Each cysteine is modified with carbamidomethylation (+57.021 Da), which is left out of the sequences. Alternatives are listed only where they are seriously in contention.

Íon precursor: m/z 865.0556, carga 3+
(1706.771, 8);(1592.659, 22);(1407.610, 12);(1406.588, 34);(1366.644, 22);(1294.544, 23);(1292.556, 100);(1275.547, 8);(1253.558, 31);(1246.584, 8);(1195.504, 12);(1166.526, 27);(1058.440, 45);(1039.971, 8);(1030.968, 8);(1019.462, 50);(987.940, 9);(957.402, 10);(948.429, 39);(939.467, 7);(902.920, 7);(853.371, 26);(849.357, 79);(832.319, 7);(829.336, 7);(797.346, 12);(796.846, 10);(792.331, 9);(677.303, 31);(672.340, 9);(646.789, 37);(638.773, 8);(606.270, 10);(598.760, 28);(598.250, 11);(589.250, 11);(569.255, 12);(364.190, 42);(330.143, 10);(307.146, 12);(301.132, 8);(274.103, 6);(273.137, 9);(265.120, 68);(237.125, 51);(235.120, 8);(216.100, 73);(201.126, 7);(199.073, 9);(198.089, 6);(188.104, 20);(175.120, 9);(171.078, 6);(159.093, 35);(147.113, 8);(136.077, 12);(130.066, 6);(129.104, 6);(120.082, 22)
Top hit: NTNWSDAVLWNPHTQMEACYR (0.99)
Chemical formula: C112H161N33O35S2; Calculated monoisotopic mass: 2592.1274 Da; Explained intensity: 51%; Cleavages seen: 14 of 20; Observed mass: 2592.145 Da
Assignments: 1292.556 y10, 216.100 b2, 1058.440 y8, 948.429 b16^2+, 646.789 y10^2+, 159.093 imm. W, 1406.588 y11, 853.371 y13^2+, 1592.659 y12, 188.104 a2, 797.346 y12^2+ M+1, 1195.504 y9, 136.077 imm. Y, 569.255 y4, 589.250 y9-H2O^2+, 598.250 y9^2+, 330.143 b3, 957.402 y7, 796.846 y12^2+, 175.120 y1, 273.137 int(NW-CO), 199.073 b2-NH3, 1039.971 b18-NH3^2+, 1275.547 y10-NH3, 235.120 int(PH), 301.132 int(NW), 1030.968 y17-NH3^2+, 829.336 y6, 902.920 y14^2+, 198.089 b2-H2O, 274.103 int(SDA)

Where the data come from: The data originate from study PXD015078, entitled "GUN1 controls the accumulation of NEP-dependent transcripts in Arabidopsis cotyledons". Derived from Arabidopsis thaliana. Proteins were digested with trypsin. Spectrometer: Q Exactive.